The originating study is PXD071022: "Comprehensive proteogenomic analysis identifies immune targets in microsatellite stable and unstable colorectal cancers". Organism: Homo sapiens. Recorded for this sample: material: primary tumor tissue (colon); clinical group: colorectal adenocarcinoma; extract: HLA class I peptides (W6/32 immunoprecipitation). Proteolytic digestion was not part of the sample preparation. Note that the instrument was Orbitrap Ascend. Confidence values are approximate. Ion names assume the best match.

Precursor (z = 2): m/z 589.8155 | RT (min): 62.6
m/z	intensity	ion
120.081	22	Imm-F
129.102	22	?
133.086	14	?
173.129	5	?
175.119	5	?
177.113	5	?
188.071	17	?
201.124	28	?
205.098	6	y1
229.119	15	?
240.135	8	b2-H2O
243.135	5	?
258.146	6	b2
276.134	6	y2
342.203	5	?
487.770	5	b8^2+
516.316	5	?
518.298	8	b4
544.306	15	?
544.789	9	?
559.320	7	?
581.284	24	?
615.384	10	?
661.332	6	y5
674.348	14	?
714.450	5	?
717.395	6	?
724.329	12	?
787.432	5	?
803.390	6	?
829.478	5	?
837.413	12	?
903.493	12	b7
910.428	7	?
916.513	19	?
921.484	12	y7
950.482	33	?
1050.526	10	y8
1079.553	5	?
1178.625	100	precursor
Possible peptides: {"KEFLKEQAW": 0.99}
PTMs: none
Formula: C56H83N13O15
Monoisotopic mass: 1177.6132 Da
Matched intensity: 38%
Bonds covered: 5 of 8
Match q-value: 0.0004
Species: Homo sapiens